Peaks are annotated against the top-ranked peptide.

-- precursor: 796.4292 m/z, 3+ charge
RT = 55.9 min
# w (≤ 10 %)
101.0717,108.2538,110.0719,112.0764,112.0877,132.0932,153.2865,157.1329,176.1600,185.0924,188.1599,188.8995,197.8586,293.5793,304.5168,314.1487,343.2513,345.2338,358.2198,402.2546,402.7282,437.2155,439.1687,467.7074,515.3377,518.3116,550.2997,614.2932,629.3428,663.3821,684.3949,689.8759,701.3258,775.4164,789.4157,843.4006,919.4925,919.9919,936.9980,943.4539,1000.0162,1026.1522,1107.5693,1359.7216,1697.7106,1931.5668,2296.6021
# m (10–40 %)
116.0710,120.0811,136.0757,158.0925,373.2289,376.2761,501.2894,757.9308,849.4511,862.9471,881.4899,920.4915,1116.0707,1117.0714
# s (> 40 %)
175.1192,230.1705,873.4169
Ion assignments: 175.1192: y1 +R | 437.2155: y3 +FD | 550.2997: y4 +L | 663.3821: y5 +L | 881.4899: y7 +AF | 684.3949: y9++ +K(+229.16)E | 757.9308: y10++ +F | 373.2289: b1 +(+229.16)-E(+14.02) | 501.2894: b2 +Q | 629.3428: b3 +Q | 873.4169: b5 +ED | 789.4157: b9++ | 862.9471: b10++ +F | 919.4925: b11++ +L | 158.0925: y1-NH3 | 1359.7216: b7-H2O | 345.2338: a1 | 101.0717: imm(Q) | 112.0877: imm(R-NH3) | 120.0811: imm(F) | 230.1705: intact tag | 919.9919: b11++ iso1 | 920.4915: b11++ iso2
Rank 1: (+229.16)-E(+14.02)QQEDFK(+229.16)EAFLLFDR
Confidence: good
Precursor mass error: +3.5 ppm
Bond coverage: 11 of 14
From protein: Myosin light chain 1/3, skeletal muscle isoform (Myl1, P05977)
Protein positions: 44-58
Protein's organism: Mus musculus
Neutral mass: 2386.266 Da
Order taken from the database: E4-D5, K7-E8, F13-D14

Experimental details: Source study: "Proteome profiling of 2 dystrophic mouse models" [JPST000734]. The analysed material came from Mus musculus. Digest: trypsin. Instrument: Q Exactive (fragmentation by HCD).